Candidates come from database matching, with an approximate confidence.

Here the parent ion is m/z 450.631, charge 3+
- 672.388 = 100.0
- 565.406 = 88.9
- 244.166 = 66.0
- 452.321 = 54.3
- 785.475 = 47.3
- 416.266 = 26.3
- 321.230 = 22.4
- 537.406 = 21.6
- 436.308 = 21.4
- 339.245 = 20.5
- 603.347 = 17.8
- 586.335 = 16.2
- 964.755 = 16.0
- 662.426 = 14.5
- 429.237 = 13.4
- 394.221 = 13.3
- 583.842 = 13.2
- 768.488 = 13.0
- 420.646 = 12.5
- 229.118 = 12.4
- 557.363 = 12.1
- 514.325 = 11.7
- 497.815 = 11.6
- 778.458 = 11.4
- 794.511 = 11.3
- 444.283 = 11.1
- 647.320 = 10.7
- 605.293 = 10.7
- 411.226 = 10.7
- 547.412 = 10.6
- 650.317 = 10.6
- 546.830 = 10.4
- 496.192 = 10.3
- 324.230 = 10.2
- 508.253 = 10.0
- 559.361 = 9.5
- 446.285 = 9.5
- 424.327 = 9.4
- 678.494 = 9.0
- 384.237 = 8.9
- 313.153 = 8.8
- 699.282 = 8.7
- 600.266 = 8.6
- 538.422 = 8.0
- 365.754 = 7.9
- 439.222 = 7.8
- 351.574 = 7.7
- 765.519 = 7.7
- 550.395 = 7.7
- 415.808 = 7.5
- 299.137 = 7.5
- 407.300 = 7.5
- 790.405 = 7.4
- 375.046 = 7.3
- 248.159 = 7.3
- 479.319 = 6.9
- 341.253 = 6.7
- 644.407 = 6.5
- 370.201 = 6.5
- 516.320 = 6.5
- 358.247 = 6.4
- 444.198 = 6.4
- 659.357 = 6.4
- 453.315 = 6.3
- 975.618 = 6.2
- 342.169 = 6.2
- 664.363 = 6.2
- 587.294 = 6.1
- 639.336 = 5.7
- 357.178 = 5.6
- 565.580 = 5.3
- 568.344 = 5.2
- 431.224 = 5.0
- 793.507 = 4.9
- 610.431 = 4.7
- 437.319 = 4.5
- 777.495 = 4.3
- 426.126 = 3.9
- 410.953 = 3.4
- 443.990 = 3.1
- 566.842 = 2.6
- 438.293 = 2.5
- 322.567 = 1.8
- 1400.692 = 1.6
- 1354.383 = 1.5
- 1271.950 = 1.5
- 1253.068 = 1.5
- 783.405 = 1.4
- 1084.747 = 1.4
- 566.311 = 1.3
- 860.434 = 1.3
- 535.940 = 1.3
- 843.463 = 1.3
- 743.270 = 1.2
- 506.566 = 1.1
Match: KPLLILDLSIPK
Probability correct: 99%
Mods: none
Molecular formula: C65H116N14O16
Share of listed intensity explained: 48%
Cleavages seen: 7 of 11
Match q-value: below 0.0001
Protein: Glutamyl-tRNA reductase 1 (hemA1, A5FLE3)
Residues: 271-282
Peaks accounted for: {"int. LD": 229.12, "y2": 244.17, "b3-H2O": 321.23, "int. PLL": 324.23, "b3": 339.25, "y7-H2O^2": 384.24, "a4": 424.33, "int. LDLS": 429.24, "y4": 444.28, "b4": 452.32, "y9-NH3^2": 497.82, "int. PLLIL": 550.40, "y5": 557.36, "b5": 565.41, "y6": 672.39, "b6": 678.49, "a7": 765.52, "y7": 785.48, "b7": 793.51, "b9-H2O": 975.62}

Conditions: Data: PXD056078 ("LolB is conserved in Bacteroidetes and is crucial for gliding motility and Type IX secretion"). This sample is of Flavobacterium johnsoniae origin. enzyme=trypsin. Data acquired on timsTOF Pro.